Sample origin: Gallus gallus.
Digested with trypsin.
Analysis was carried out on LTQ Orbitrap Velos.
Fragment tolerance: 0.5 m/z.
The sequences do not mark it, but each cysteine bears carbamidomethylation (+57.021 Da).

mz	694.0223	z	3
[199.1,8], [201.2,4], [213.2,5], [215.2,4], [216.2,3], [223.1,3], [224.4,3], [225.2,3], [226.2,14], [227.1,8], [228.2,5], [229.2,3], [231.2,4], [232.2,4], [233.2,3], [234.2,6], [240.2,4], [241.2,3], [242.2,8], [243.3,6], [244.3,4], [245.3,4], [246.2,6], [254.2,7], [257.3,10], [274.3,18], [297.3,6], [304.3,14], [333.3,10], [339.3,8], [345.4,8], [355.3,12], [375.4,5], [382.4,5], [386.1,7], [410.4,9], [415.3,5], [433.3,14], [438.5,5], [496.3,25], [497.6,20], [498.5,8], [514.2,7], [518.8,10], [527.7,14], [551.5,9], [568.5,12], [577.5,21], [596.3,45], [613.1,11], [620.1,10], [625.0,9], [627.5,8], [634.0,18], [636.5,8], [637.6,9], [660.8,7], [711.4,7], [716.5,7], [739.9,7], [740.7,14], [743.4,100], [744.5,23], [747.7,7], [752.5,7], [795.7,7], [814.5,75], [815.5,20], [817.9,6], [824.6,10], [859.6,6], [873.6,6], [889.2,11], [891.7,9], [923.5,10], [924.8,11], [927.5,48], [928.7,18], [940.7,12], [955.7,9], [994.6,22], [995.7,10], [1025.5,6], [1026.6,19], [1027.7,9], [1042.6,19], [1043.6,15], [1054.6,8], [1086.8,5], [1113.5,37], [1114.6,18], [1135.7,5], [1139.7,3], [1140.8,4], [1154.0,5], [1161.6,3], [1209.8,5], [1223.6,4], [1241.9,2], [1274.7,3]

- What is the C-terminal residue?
  Arginine (R).

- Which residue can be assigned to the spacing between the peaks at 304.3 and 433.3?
  Gap of 129.0 observed, consistent with residue mass 129.0 for glutamate (E).

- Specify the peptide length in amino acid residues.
  17 residues long.

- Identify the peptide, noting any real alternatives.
  EANLKCPQIVIAFYEER, near certain, 99%

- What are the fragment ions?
  743.4 y5+ | 814.5 y6+ | 927.5 y7+ | 596.3 y4+ | 744.5 y5+ isotope | 577.5 b10++ | 815.5 y6+ isotope | 1026.6 y8+ | 634.0 b11++ | 928.7 y7+ isotope | 433.3 y3+ | 304.3 y2+ | 568.5 b10-H2O++ | 940.7 y15++ | 889.2 b15++ | 923.5 b8-H2O+ | 518.8 b9-H2O++ | 824.6 b14++ | 1027.7 y8+ isotope | 625.0 b11-H2O++ | 627.5 y15+++ | 1054.6 b9+ | 716.5 b6+ | 415.3 y3-H2O+ | 1135.7 b10-H2O+ | 201.2 b2+ | 1139.7 y9+